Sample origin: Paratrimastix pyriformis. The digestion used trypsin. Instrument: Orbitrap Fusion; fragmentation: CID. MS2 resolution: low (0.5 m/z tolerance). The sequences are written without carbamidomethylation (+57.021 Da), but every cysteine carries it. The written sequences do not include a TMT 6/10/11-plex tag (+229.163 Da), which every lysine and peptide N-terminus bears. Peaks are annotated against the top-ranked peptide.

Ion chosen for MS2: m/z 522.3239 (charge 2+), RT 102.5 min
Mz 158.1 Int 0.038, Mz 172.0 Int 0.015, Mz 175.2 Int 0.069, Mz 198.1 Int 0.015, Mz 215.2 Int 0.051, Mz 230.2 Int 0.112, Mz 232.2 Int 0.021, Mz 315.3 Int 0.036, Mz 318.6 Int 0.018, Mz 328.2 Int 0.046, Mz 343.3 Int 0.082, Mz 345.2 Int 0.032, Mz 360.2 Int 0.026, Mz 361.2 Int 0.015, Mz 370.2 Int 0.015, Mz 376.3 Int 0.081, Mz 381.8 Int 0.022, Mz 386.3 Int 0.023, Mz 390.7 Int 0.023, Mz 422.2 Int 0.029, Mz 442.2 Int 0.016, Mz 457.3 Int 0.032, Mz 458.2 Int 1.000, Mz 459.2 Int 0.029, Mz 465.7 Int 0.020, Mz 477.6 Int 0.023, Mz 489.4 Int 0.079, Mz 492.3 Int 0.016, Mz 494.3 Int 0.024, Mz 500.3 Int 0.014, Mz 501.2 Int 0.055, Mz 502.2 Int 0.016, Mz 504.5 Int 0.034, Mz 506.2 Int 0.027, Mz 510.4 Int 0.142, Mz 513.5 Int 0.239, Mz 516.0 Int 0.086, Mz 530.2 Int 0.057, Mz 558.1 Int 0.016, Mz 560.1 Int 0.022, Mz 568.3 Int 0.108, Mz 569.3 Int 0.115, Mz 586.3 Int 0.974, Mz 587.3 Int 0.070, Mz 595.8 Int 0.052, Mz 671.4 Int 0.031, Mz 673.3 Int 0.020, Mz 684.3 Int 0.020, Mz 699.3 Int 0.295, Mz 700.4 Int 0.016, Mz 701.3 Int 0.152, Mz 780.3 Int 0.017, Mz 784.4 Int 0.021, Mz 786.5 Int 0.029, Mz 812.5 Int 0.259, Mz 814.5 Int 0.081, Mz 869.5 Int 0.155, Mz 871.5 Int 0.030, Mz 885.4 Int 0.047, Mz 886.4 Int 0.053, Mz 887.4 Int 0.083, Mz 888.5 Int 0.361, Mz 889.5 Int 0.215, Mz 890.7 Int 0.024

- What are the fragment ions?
  y1-NH3 158.1
y1 175.2
a1 315.3
b1 343.3
y3 345.2
y4 or b2 458.2
precursor-H2O^2+ 513.5
b3-H2O 568.3
b3-NH3 569.3
b3 or y5 586.3
b4 699.3
b4 isotope 700.4
y6 701.3
a5 784.4
b5 812.5
b6 869.5

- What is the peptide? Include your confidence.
  1) LDQLLGR: high, 90%
2) LDQLIGR: very low, 5%

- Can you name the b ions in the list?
  b1, b4, b5 and b6.

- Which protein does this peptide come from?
  Pre-mRNA-processing factor 6 (PAPYR_10087, A0ABQ8U9I2), residues 265 to 271 (other genes whose proteins hold it: 1).

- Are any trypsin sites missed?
  Zero missed sites.

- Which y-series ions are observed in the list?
  y1, y3 and y6.